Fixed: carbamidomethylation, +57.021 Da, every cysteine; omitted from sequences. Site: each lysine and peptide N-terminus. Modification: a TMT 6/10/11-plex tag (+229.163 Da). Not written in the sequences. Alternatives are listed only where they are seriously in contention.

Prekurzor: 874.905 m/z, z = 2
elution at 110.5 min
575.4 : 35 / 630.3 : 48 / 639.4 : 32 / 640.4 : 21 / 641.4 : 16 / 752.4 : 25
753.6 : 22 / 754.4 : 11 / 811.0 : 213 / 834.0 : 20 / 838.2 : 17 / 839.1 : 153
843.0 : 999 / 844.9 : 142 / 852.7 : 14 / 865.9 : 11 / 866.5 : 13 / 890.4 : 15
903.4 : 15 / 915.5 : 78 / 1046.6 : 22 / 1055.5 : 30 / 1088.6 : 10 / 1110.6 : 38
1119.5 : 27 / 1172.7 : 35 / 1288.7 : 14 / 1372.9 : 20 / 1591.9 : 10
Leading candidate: M(ox)FDM(ox)GFEPQVMR
Estimated probability: 90%
PTMs: oxidation on M1 and oxidation on M4
Molecular formula: C73[13C]4H118N17[15N]O22S3
Cleavages seen: 2 of 11
Source protein: Probable ATP-dependent RNA helicase DDX46 (DDX46, Q7L014)
Observed mass: 1747.795 Da
Order taken from the database: M1-D3, M4-E7, P8-R12
Matched peaks:
575.4 : 35 unassigned / 630.3 : 48 y5 / 639.4 : 32 b3 / 640.4 : 21 unassigned / 641.4 : 16 unassigned / 752.4 : 25 unassigned
753.6 : 22 unassigned / 754.4 : 11 unassigned / 811.0 : 213 unassigned / 834.0 : 20 unassigned / 838.2 : 17 unassigned / 839.1 : 153 unassigned
843.0 : 999 unassigned / 844.9 : 142 unassigned / 852.7 : 14 unassigned / 865.9 : 11 unassigned / 866.5 : 13 unassigned / 890.4 : 15 unassigned
903.4 : 15 unassigned / 915.5 : 78 unassigned / 1046.6 : 22 unassigned / 1055.5 : 30 unassigned / 1088.6 : 10 unassigned / 1110.6 : 38 y9
1119.5 : 27 b7 / 1172.7 : 35 unassigned / 1288.7 : 14 unassigned / 1372.9 : 20 unassigned / 1591.9 : 10 unassigned

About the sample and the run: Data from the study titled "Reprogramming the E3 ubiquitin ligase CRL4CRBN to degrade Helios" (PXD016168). Origin (species): Homo sapiens. Recorded for this sample: run type: fraction series; strain: Jurkat; material: cells; health: T-cell acute lymphoblastic leukemia cell line; time: 4 hours; tmt channels: vehicle (DMSO) x3, ALV1 1 µM, ALV2 1 µM; fraction: 19. Peptides were generated by digestion with trypsin. Measured on Orbitrap Fusion Lumos (CID). Fragment tolerance: 0.5 m/z.